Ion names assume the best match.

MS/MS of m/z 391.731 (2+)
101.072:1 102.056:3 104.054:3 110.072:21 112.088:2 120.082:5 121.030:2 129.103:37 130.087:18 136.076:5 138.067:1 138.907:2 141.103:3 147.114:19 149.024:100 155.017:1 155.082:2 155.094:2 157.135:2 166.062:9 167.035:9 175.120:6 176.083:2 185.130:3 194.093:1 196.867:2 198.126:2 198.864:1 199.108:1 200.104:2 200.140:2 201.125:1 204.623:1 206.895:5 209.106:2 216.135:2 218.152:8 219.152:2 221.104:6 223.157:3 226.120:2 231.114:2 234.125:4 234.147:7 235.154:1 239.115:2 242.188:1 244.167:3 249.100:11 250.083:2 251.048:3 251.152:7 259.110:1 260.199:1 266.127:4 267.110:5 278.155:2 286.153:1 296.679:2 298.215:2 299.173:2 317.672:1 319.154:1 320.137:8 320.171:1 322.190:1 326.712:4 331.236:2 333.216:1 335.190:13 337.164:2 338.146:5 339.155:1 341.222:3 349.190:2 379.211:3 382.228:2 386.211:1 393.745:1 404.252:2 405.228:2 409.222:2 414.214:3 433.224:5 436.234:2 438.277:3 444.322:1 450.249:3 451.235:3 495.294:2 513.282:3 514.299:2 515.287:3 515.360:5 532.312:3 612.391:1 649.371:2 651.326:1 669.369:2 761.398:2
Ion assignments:
mz,ion
147.114,y1 +K
234.147,y2 +S
333.216,y3 +V
404.252,y4 +A
532.312,y5 +Q
669.369,y6 +H
335.190,y6++
251.152,b2 +IH
379.211,b3 +Q
450.249,b4 +A
129.103,y1-H2O
130.087,y1-NH3
216.135,y2-H2O
514.299,y5-H2O
515.287,y5-NH3
433.224,b4-NH3
223.157,a2
299.173,QAV internal
337.164,HQA internal
436.234,HQAV internal
101.072,imm. Q
110.072,imm. H
Putative IDs:
1) IHQAVSK (0.99)
Mods: none
Matched intensity: 33%
Cleavages seen: 6 of 6
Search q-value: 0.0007
Source protein: MICOS complex subunit MIC60 (MIC60, Q5A044)
Protein positions: 392-398
Precursor neutral mass: 781.447 Da
Peptide ends: one end was not made by the enzyme

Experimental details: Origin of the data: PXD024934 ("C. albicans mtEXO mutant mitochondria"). Material from Candida albicans was analysed. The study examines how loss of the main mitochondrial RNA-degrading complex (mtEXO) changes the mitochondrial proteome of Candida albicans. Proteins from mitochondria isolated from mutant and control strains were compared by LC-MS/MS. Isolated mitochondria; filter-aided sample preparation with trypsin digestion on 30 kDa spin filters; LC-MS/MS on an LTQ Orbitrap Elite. The proteins were cleaved with trypsin. The peptide ions were fragmented by HCD; the mass spectrometer was LTQ Orbitrap Elite.